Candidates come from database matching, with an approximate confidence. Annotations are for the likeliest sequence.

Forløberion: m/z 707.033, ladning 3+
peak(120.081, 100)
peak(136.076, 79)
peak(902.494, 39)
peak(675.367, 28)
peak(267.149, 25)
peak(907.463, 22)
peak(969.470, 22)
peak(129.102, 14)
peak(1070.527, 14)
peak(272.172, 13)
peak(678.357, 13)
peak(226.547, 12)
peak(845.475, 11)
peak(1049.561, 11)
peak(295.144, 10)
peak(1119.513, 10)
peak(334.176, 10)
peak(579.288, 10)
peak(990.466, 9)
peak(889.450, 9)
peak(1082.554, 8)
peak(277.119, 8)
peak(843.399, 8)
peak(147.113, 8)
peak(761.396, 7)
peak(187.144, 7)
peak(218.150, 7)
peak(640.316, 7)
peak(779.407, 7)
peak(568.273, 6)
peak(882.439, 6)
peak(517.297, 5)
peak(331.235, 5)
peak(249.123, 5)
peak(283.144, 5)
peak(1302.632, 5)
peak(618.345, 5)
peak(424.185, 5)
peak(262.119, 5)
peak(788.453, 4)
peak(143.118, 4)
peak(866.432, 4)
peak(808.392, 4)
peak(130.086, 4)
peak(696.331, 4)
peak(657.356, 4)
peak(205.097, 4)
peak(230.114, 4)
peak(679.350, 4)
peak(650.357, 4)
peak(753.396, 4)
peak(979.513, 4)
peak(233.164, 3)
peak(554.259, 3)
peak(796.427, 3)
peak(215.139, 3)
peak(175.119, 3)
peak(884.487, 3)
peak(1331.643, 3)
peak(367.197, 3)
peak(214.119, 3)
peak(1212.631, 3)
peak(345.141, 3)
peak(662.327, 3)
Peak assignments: y1 +K = 147.113, y2 +A = 218.150, y3 +I = 331.235, y5 +GE = 517.297, y6 +T = 618.345, y7 +G = 675.367, y8 +L = 788.453, y9 +G = 845.475, y10 +G = 902.494, y11 +F = 1049.561, y12 +Y = 1212.631, b2 +VN = 214.119, b5 +IHD = 579.288, b6 +V = 678.357, b7 +T = 779.407, b8 +Q = 907.463, b9 +Y = 1070.527, b12 +FGG = 1331.643, y1-H2O = 129.102, y1-NH3 = 130.086, y7-H2O = 657.356, y10-H2O = 884.487, y13-NH3^2+ = 662.327, b7-H2O = 761.396, b8-H2O = 889.450, internal FG = 205.097, internal TQ = 230.114, internal FGG = 262.119, internal GTGE = 345.141, imm F = 120.081, imm Y = 136.076
First choice: VNIHDVTQYFGGLGTGEIAK
Conf.: 99%
Modified residues: none
Formula: C95H147N25O30
Calculated mass: 2118.0746 Da
Share of listed intensity explained: 65%
Cleavages seen: 15 of 19
Source protein: TIGR00269 family protein (Ferpe_1290, H9UCX7)
Protein positions: 103-122
Species: Fervidobacterium pennivorans
Measured neutral mass: 2118.077 Da
Order taken from the database: V1-N2, I3-D5, G16-E17
Another precursor seems to contribute: FFEFFQSNYGK/2 at m/z 707.33, with b2 = 295.144, y3 = 367.197, b3 = 424.185, y5 = 568.273, y6 = 696.331, y7 = 843.399, y8 = 990.466, y9 = 1119.513

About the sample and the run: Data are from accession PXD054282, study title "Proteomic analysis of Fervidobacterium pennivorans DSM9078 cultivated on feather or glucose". Species: Fervidobacterium pennivorans DSM 9078. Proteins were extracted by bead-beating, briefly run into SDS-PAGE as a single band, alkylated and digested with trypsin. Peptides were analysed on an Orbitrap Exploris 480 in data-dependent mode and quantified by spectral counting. Recorded for this sample: strain: DSM 9078; genome: CP003260. Protease for the digest: trypsin. MS/MS acquired on Orbitrap Exploris 480.